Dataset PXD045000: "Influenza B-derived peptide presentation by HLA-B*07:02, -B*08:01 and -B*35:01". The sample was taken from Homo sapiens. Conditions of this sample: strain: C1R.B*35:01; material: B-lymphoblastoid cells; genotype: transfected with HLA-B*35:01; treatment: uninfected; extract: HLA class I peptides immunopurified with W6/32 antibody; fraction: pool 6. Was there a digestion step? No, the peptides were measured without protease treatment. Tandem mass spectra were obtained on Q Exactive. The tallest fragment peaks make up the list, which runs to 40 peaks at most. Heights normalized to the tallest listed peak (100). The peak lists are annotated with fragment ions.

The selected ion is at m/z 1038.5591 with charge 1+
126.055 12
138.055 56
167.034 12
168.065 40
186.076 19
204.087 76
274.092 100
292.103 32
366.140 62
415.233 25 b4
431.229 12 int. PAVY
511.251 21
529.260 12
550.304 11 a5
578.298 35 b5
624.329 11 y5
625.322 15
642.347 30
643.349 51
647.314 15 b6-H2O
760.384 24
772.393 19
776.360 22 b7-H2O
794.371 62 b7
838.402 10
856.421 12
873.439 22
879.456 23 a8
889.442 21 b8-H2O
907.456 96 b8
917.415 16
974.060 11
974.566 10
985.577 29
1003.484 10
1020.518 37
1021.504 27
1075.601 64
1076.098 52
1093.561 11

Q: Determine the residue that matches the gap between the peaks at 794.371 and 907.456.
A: The gap comes to 113.085. The residue that fits is leucine or isoleucine (L/I), residue mass 113.084.

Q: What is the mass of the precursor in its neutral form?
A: In daltons, 1037.552, from (m/z − 1.00728) × 1.

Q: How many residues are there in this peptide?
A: Peptide length = 9 residues.

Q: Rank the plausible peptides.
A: FPAVYSELL, 0.99

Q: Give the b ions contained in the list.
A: b4, b5, b7 and b8.

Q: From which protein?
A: Dedicator of cytokinesis protein 4 (DOCK4, Q8N1I0), residues 767 to 775.

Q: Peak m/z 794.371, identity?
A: That's b7 at m/z 794.371, in other words the first 7 residues (FPAVYSE), charge 1+.